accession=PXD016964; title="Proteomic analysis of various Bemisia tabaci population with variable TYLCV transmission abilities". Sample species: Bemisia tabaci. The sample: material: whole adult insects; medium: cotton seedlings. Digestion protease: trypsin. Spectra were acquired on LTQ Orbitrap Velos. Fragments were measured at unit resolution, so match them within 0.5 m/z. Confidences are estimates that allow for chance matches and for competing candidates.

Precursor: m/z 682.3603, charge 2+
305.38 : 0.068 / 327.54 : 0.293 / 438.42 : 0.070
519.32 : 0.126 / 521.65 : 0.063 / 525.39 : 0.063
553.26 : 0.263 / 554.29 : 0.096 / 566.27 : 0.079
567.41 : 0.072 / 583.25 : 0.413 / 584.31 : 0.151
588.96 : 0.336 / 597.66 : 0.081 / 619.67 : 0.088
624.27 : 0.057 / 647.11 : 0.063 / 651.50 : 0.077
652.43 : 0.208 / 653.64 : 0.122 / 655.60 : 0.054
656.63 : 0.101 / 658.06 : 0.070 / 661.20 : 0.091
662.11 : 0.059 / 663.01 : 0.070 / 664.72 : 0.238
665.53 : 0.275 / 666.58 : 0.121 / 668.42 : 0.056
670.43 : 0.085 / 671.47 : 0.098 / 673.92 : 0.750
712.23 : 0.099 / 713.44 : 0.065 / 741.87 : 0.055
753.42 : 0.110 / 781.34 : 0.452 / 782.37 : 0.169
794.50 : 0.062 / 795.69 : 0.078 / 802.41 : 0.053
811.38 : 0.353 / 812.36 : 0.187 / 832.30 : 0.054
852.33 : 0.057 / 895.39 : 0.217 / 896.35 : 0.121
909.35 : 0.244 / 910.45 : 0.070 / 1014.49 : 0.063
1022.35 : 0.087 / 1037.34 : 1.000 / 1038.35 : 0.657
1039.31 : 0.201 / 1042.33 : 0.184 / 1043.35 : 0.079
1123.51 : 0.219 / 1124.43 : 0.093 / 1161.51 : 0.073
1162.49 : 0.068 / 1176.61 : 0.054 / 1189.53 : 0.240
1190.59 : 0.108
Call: AVRPEVENFFR
How sure: 0.99
Precursor mass error: +1.2 ppm
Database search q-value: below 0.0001
Observed mass: 1362.706 Da
Fragment matches:
519.32 y8++
553.26 b5+
554.29 b5+ iso1
566.27 y4-NH3+
583.25 y4+
584.31 y4+ iso1
624.27 a6+
652.43 b6+
712.23 y5+
781.34 b7+
782.37 b7+ iso1
811.38 y6+
812.36 y6+ iso1
895.39 b8+
896.35 b8+ iso1
1014.49 a9+
1037.34 y8+
1038.35 y8+ iso1
1042.33 b9+
1043.35 b9+ iso1
1161.51 a10+
1176.61 y9-NH3+
1189.53 b10+
1190.59 b10+ iso1